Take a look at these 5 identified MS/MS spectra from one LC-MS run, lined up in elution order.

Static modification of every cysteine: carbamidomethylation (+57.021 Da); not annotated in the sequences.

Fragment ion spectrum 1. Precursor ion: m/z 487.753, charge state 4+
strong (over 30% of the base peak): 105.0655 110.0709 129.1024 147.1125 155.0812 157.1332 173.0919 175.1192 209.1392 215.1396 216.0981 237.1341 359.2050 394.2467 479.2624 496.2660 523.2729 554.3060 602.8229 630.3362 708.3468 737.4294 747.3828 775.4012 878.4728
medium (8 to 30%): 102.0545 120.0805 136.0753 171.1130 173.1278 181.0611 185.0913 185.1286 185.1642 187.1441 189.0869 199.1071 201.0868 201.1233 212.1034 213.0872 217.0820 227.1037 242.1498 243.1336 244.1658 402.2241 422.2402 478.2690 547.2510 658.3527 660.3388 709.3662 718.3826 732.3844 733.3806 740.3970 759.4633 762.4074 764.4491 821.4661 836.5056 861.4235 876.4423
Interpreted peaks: [(102.05, "immonium E"), (110.07, "immonium H"), (175.12, "y1"), (216.10, "b2"), (359.21, "y3"), (402.22, "y11^3"), (496.27, "y4"), (554.31, "y10^2"), (602.82, "y11^2"), (658.35, "y12-18^2"), (708.35, "y6"), (709.37, "y13-17^2"), (861.42, "y8-17")]
Putative peptide: SQLANTEPTKGLPDHPSR, probability 90%

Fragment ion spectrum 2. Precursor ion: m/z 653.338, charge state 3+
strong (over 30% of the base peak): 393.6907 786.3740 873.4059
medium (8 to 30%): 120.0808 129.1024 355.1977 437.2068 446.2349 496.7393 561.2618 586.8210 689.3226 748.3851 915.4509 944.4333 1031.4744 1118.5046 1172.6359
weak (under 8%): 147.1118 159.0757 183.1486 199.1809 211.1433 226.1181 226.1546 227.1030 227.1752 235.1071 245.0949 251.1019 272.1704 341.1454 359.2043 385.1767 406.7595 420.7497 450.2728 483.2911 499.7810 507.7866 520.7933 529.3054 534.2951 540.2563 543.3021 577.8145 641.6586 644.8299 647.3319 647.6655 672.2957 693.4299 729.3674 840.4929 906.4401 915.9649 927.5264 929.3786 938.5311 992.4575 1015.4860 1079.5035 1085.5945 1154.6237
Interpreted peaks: [(120.08, "immonium F"), (159.08, "int SA"), (183.15, "int PL-28"), (211.14, "int PL"), (226.12, "int PQ"), (226.15, "b2"), (227.10, "int PE"), (235.11, "int FS"), (272.17, "y2"), (341.15, "int PQD"), (355.20, "b3"), (359.20, "y3"), (385.18, "y7-17^2"), (393.69, "y7^2"), (420.75, "b7^2"), (437.21, "y8^2"), (446.23, "y4"), (483.29, "b4"), (507.79, "b9^2"), (534.30, "b10-18^2"), (543.30, "b10^2"), (561.26, "y5"), (577.81, "b11-18^2"), (586.82, "b11^2"), (647.33, "precursor-18^3"), (647.67, "precursor-17^3"), (672.30, "y6-17"), (689.32, "y6"), (693.43, "b6"), (786.37, "y7"), (840.49, "b7"), (873.41, "y8"), (906.44, "y17-18^2"), (915.45, "y17^2"), (927.53, "b8"), (944.43, "y9"), (1031.47, "y10"), (1085.59, "b10"), (1118.50, "y11"), (1154.62, "b11-18"), (1172.64, "b11")]
Putative peptide: KPEKPLFSSASPQDSSPR, probability 99%

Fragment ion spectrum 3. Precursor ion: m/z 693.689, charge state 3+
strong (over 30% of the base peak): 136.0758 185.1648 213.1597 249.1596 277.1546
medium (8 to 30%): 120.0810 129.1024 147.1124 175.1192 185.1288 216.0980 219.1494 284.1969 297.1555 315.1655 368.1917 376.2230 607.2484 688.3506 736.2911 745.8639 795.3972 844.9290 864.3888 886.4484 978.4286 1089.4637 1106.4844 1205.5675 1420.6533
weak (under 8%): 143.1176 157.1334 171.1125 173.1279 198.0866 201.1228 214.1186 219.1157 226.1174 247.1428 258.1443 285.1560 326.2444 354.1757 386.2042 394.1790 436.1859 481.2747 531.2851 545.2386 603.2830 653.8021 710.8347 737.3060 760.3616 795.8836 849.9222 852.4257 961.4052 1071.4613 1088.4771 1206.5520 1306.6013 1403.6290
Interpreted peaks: [(129.10, "y1-18"), (136.08, "immonium Y"), (143.12, "int AV-28"), (147.11, "y1"), (157.13, "int LA-28"), (171.11, "int AV"), (173.13, "int TV-28"), (185.13, "int LA"), (185.16, "int LV-28"), (198.09, "int NT-18"), (201.12, "int TV"), (213.16, "int LV"), (214.12, "int VN"), (216.10, "int NT"), (249.16, "a2"), (258.14, "y2-18"), (277.15, "b2"), (284.20, "int VLA"), (285.16, "int AVN"), (297.16, "int VNT-18"), (315.17, "int VNT"), (326.24, "int LVL"), (376.22, "b3"), (386.20, "int AVNT"), (436.19, "y3"), (545.24, "y9-17^2"), (603.28, "y10^2"), (607.25, "y5"), (653.80, "y11^2"), (710.83, "y12^2"), (736.29, "y6"), (760.36, "y13^2"), (795.88, "y14^2"), (852.43, "y15^2"), (864.39, "y7"), (961.41, "y8-17"), (978.43, "y8"), (1088.48, "y9-18"), (1089.46, "y9-17"), (1106.48, "y9"), (1205.57, "y10"), (1306.60, "y11"), (1403.63, "y12-17"), (1420.65, "y12")]
Putative peptide: YLVLAVNTVQNKEGNCEK, probability 99%

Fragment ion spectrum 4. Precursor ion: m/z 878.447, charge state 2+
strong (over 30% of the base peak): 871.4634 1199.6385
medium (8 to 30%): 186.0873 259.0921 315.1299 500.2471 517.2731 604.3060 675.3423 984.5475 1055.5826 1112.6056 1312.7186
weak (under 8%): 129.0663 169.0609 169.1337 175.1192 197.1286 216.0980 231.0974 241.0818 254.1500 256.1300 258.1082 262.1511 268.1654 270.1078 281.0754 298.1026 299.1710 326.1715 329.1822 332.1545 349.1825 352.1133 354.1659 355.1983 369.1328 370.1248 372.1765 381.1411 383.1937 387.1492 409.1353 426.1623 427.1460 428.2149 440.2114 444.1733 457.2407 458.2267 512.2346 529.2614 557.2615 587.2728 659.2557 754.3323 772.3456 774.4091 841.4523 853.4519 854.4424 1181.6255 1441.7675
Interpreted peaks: [(129.07, "int GA"), (169.06, "b2-17"), (169.13, "int PV-28"), (175.12, "y1"), (186.09, "b2"), (197.13, "int PV"), (216.10, "int SGA"), (231.10, "int EE-28"), (241.08, "int EE-18"), (256.13, "int ASP"), (258.11, "int QE"), (259.09, "int EE"), (262.15, "y2"), (268.17, "int PVA"), (298.10, "b3-17"), (315.13, "b3"), (329.18, "int ISGA"), (332.15, "y3-17"), (349.18, "y3"), (354.17, "int EEI-18"), (355.20, "int PVAS"), (372.18, "int EEI"), (387.15, "int QEE"), (426.16, "b4-18"), (427.15, "b4-17"), (444.17, "b4"), (500.25, "y5-17"), (517.27, "y5"), (529.26, "a5"), (557.26, "b5"), (587.27, "y6-17"), (604.31, "y6"), (675.34, "y7"), (754.33, "b8-18"), (772.35, "b8"), (774.41, "y8"), (853.45, "y9-18"), (854.44, "y9-17"), (871.46, "y9"), (984.55, "y10"), (1055.58, "y11"), (1112.61, "y12"), (1181.63, "y13-18"), (1199.64, "y13"), (1312.72, "y14"), (1441.77, "y15")]
Putative peptide: GQEEISGALPVASPASSR, probability 99%

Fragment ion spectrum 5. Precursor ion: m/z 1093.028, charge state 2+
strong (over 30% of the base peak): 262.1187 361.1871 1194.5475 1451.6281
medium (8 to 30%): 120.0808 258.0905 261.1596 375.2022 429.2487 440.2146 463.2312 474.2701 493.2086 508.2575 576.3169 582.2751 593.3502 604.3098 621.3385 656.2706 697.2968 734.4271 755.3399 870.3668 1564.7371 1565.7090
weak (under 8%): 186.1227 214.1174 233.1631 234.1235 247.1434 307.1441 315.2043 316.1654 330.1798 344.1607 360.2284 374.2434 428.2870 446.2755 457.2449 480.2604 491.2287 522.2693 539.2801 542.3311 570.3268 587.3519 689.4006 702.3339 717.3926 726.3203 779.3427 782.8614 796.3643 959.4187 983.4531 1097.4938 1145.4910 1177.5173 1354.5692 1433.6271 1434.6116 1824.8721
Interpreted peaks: [(120.08, "immonium F"), (186.12, "int NV-28"), (214.12, "int NV"), (233.16, "int FL-28"), (234.12, "a2"), (247.14, "int VF"), (258.09, "int PC"), (261.16, "int FL"), (262.12, "b2"), (307.14, "y2"), (344.16, "b3-17"), (360.23, "int VFL"), (361.19, "b3"), (374.24, "int FLL"), (440.21, "int PNLD"), (474.27, "int NVFL"), (480.26, "a4"), (491.23, "b4-17"), (493.21, "y4"), (508.26, "b4"), (539.28, "int PNLDV"), (582.28, "int PCPNL"), (604.31, "b5-17"), (621.34, "b5"), (656.27, "y5"), (697.30, "int PCPNLD"), (717.39, "b6-17"), (726.32, "y12^2"), (734.43, "b6"), (755.34, "y6"), (782.86, "y13^2"), (870.37, "y7"), (983.45, "y8"), (1097.49, "y9"), (1177.52, "y10-17"), (1194.55, "y10"), (1354.57, "y11"), (1433.63, "y12-18"), (1434.61, "y12-17"), (1451.63, "y12"), (1824.87, "y15")]
Putative peptide: FNVFLLPCPNLDVYGECK, probability 99%

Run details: Conditions of this sample: run type: standard. The technique used to fragment the peptides was HCD. Sample: chemically synthesised peptides.